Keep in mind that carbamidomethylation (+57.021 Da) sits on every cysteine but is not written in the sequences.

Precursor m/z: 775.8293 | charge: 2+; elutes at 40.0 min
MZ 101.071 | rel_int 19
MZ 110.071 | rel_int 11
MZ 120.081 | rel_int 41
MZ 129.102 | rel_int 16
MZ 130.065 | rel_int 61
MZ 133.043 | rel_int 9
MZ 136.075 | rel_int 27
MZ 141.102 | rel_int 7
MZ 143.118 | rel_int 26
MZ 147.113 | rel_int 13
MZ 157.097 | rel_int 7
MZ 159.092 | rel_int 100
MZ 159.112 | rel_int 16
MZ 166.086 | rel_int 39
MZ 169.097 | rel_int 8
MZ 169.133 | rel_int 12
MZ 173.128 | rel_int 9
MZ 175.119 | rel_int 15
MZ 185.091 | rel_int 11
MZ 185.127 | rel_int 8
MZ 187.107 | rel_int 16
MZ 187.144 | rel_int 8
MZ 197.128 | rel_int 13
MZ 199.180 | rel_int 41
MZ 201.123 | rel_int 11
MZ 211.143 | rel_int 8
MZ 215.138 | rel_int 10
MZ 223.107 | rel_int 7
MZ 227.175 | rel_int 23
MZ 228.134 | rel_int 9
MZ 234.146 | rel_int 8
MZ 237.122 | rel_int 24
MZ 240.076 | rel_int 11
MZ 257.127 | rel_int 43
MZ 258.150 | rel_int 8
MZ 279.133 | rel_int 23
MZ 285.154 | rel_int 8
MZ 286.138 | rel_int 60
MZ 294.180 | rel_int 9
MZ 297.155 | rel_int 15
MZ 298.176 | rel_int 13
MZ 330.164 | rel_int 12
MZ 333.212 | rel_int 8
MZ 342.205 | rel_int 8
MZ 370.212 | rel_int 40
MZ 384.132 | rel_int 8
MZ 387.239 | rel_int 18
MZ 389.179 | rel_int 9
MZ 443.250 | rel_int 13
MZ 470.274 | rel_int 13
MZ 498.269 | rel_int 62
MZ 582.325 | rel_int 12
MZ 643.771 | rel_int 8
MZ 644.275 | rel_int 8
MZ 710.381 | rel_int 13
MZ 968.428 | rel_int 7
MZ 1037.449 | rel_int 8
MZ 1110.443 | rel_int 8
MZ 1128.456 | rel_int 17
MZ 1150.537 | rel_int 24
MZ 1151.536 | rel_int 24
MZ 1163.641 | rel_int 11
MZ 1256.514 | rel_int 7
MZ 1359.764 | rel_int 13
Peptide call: ILDQGHCGSCWAF
Chance of being right: 85%
Mods: only the fixed ones
Chemical formula: C67H95N19O20S2
Calculated mass: 1549.6442 Da
Cleavages seen: 6 of 12
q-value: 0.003
Neutral mass: 1549.644 Da
Peaks accounted for: 101.071 -> imm. Q | 110.071 -> imm. H | 120.081 -> imm. F | 133.043 -> imm. C(cam) | 159.092 -> imm. W | 166.086 -> y1 | 199.180 -> a2 | 227.175 -> b2 | 237.122 -> y2 | 342.205 -> b3 | 968.428 -> b9 | 1110.443 -> b10-H2O | 1128.456 -> b10

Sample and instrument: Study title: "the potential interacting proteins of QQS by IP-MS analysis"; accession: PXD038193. Taxon: Arabidopsis thaliana. Sample conditions: material: anthers; time: flower stage 12-15; genotype: wild type; extract: anti-FLAG immunoprecipitation. Digestion was done with trypsin. Data were collected with HCD fragmentation on LTQ.